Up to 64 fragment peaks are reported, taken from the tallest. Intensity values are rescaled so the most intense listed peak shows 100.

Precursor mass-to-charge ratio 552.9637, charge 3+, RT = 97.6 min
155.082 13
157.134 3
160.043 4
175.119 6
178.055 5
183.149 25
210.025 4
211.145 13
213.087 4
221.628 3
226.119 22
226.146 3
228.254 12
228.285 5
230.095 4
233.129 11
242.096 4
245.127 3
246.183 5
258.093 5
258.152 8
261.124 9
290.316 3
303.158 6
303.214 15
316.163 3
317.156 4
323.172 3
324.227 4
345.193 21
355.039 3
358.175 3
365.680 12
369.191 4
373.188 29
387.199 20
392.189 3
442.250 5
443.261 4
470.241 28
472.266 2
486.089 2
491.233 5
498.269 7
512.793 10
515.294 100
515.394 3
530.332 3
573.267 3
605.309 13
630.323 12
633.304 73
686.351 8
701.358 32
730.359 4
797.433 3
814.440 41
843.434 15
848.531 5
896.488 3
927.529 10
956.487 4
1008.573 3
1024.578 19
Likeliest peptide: PGAFPYPIIADPDRK, probability 99%
Molecular formula: C78H117N19O21
Precursor error: +1.3 ppm
Matched intensity: 76%
Order taken from the database: P1-G2, P12-D13, R14-K15
Peak labels:
y2	303.214
y4	515.294
y4++	258.152
y5	630.323
y6	701.358
y7	814.440
y8	927.529
y9	1024.578
y9++	512.793
b2	155.082
b3	226.119
b4	373.188
b5	470.241
b6	633.304
b7	730.359
b8	843.434
y4-NH3	498.269
a4	345.193
a6	605.309
int(PI-CO)	183.149
int(PI)	211.145
int(DP)	213.087
int(PY-CO)	233.129
int(FP)	245.127
int(PY)	261.124
int(PII)	324.227
int(PYP)	358.175
int(PDR)	369.191

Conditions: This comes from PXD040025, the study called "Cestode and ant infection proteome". The analysed material came from Temnothorax nylanderi. The proteins underwent trypsin digestion. Fragmentation by HCD; spectra measured on Q Exactive HF.